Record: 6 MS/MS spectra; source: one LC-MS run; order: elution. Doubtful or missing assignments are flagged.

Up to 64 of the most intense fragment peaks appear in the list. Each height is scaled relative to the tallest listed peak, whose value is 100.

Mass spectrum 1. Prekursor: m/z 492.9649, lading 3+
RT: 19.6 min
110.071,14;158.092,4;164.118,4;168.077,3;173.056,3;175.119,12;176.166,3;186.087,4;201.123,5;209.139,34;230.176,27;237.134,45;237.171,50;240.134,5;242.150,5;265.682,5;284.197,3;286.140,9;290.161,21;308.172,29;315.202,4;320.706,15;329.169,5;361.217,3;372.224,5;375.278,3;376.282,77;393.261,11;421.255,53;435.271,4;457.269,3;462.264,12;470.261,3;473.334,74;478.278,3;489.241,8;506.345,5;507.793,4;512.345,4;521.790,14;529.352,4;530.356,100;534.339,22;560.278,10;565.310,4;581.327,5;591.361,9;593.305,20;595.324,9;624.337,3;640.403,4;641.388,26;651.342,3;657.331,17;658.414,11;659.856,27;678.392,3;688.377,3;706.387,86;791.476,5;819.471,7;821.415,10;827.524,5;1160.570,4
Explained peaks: 237.171 = y2 2+ | 265.682 = y3 2+ | 658.414 = y4 | 237.134 = b2 | 308.172 = b3 | 421.255 = b4 | 534.339 = b5 | 591.361 = b6 | 706.387 = b7 | 819.471 = b8 | 641.388 = y4-NH3 | 290.161 = b3-H2O | 688.377 = b7-H2O | 209.139 = a2 | 393.261 = a4 | 506.345 = a5 | 678.392 = a7 | 791.476 = a8 | 158.092 = int. QG-CO | 173.056 = int. GD | 186.087 = int. QG | 242.150 = int. LQ | 284.197 = int. VAI | 286.140 = int. LGD | 110.071 = Imm-H
Top candidate: HVAILGDLQGPK(tmt) [very strong]
Error: +4.4 ppm
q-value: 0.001

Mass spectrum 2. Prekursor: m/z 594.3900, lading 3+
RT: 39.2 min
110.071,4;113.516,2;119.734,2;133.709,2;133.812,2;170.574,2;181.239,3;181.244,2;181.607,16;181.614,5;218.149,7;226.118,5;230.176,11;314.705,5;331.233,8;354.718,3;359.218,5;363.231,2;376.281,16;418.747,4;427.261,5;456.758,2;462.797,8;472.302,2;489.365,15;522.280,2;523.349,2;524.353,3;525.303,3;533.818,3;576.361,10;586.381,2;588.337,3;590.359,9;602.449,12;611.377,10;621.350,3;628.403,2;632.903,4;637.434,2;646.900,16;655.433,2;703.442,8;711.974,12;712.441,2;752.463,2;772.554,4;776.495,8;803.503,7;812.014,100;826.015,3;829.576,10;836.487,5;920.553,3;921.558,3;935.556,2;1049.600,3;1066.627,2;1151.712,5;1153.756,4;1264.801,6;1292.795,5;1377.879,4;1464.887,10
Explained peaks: 376.281 = y1 | 489.365 = y2 | 602.449 = y3 | 772.554 = y5 | 829.576 = y6 | 1153.756 = y9 | 655.433 = y10 2+ | 711.974 = y11 2+ | 359.218 = b1 | 472.302 = b2 | 628.403 = b3 | 314.705 = b3 2+ | 363.231 = b4 2+ | 427.261 = b5 2+ | 1066.627 = b8 | 533.818 = b8 2+ | 590.359 = b9 2+ | 1292.795 = b10 | 646.900 = b10 2+ | 703.442 = b11 2+ | 611.377 = b3-NH3 | 354.718 = b4-NH3 2+ | 836.487 = b5-NH3 | 418.747 = b5-NH3 2+ | 935.556 = b6-NH3 | 1049.600 = b8-NH3 | 525.303 = b8-NH3 2+ | 1264.801 = a10
Top candidate: (tmt)-EIRPQVGGIIIK(tmt) [very strong]
Error: +7.9 ppm
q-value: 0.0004

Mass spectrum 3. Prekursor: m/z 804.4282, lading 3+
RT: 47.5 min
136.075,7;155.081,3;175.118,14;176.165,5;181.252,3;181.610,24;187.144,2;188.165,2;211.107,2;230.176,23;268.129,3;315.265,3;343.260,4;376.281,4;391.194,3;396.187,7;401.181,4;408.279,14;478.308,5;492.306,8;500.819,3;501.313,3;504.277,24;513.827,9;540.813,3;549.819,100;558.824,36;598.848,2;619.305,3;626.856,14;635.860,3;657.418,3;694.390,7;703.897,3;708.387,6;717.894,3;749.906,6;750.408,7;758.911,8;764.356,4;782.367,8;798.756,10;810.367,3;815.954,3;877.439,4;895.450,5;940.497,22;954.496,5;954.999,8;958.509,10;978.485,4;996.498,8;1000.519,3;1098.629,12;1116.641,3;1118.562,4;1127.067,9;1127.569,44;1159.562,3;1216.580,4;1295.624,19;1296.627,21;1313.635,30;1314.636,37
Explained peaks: -
Top candidate: none found

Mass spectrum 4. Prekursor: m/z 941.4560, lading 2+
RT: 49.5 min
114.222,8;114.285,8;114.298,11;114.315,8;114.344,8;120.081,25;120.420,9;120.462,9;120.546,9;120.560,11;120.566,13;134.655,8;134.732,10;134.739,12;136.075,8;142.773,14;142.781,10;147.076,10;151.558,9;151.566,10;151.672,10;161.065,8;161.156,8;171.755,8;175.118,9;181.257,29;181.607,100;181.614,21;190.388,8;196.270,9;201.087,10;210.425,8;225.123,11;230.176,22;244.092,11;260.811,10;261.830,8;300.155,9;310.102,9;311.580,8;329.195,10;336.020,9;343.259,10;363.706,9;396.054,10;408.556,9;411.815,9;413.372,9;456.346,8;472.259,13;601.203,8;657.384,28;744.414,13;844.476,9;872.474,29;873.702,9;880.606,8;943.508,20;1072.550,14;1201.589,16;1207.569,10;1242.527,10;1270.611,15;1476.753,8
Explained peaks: 657.384 = b4 | 744.414 = b5 | 872.474 = b6 | 943.508 = b7 | 1072.550 = b8 | 1201.589 = b9 | 201.087 = y2-H2O | 1270.611 = b10-H2O | 844.476 = a6 | 300.155 = int. DLA | 120.081 = Imm-F
Top candidate: (tmt)-QDLASQAEESFVEAE [moderate]

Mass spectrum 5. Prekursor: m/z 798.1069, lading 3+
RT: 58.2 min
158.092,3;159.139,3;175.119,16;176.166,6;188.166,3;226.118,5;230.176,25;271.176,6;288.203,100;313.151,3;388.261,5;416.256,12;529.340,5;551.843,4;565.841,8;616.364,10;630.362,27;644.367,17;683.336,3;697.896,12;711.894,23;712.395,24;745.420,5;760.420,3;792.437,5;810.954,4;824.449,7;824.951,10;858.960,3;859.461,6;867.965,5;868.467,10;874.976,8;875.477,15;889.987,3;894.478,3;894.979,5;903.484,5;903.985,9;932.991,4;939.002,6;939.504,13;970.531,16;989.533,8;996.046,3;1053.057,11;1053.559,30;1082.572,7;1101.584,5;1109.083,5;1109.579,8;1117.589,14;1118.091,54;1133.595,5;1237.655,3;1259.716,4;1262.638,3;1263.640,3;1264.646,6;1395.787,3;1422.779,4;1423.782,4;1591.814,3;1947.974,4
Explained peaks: 175.119 = y1 | 288.203 = y2 | 745.420 = y7 | 970.531 = y9 | 1133.595 = y10 | 1262.638 = y11 | 874.976 = y13 2+ | 416.256 = b1 | 529.340 = b2 | 644.367 = b3 | 565.841 = b5 2+ | 1259.716 = b6 | 630.362 = b6 2+ | 1422.779 = b7 | 711.894 = b7 2+ | 760.420 = b8 2+ | 824.449 = b9 2+ | 867.965 = b10 2+ | 903.484 = b11 2+ | 939.002 = b12 2+ | 1053.057 = b14 2+ | 1109.579 = b15 2+ | 158.092 = y1-NH3 | 271.176 = y2-NH3 | 858.960 = b10-H2O 2+ | 859.461 = b10-NH3 2+ | 894.478 = b11-H2O 2+ | 894.979 = b11-NH3 2+ | 388.261 = a1 | 616.364 = a3 | 792.437 = parent-NH3 3+ | 226.118 = int. PQ | 313.151 = int. PQS | 712.395 = b7 2+ isotope | 824.951 = b9 2+ isotope | 868.467 = b10 2+ isotope | 875.477 = y13 2+ isotope | 903.985 = b11 2+ isotope | 939.504 = b12 2+ isotope | 1263.640 = y11 isotope | 1423.782 = b7 isotope
Top candidate: (tmt)-WIDK(tmt)EEYPQSAAIDLR [very strong]
Error: +6.2 ppm
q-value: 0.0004

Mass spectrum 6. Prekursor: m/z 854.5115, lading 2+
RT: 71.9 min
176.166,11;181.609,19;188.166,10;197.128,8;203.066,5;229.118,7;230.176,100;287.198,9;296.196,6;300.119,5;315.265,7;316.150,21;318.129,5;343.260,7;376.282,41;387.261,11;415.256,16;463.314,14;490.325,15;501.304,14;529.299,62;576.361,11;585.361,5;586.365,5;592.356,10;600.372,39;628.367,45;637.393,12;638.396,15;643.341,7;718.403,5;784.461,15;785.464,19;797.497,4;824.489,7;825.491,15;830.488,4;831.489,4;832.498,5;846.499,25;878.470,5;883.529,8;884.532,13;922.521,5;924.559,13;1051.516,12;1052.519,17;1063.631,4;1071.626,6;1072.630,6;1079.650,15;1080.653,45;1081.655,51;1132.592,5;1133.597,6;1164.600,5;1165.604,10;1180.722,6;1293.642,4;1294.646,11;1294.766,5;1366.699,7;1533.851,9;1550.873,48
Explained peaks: 376.282 = y1 | 490.325 = y2 | 637.393 = y3 | 784.461 = y4 | 883.529 = y5 | 1079.650 = y7 | 287.198 = b1 | 415.256 = b2 | 529.299 = b3 | 628.367 = b4 | 824.489 = b6 | 387.261 = a2 | 501.304 = a3 | 600.372 = a4 | 638.396 = y3 isotope | 785.464 = y4 isotope | 825.491 = b6 isotope | 884.532 = y5 isotope | 1080.653 = y7 isotope | 1081.655 = y7 2nd isotope
Top candidate: (tmt)-GQNVPVVFFNK(tmt) selected as M+1 [very strong]
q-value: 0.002

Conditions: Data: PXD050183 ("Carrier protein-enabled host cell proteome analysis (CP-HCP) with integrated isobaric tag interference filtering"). Sample species: Escherichia coli. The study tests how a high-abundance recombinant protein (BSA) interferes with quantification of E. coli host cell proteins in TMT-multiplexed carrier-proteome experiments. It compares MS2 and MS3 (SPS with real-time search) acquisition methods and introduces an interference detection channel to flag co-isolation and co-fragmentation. The sample: strain: DH5-alpha; material: cell lysate digest; medium: LB broth. The digest was prepared with trypsin. Fragmentation was carried out by HCD, with Orbitrap Fusion as the instrument.